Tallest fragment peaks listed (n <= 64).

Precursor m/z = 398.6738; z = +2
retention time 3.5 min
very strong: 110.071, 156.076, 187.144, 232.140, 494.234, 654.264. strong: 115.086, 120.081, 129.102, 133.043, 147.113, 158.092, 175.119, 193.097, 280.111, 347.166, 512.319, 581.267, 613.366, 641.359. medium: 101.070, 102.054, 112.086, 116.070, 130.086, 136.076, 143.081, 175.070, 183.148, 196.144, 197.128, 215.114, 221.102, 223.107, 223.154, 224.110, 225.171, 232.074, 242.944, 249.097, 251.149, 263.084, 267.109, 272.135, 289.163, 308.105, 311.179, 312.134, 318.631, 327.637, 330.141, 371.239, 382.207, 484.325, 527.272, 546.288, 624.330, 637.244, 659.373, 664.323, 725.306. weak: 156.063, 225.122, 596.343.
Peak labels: immonium R-NH3 112.09, a2 115.09, immonium F 120.08, immonium C(cam) 133.04, b2 143.08, y1-NH3 158.09, y1 175.12, y2-NH3 215.11, y2 232.14, y5-H2O(2+) 318.63, y5(2+) 327.64, y3-NH3 330.14, y3 347.17, y4 494.23, y5-NH3 637.24, y5 654.26, y6 725.31
Best match: AAC[Carbamidomethyl]FDGR (0.99)
PTMs: carbamidomethylation on C3
Molecular formula: C32H49N11O11S
Error: -0.4 ppm
Explained intensity: 36%
Cleavages seen: 6 of 6
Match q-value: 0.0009
Residues whose order the peaks leave open: none

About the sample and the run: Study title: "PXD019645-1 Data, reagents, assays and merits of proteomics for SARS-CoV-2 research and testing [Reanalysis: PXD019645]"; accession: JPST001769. Digestion protease: trypsin. Instrument = Orbitrap Fusion Lumos.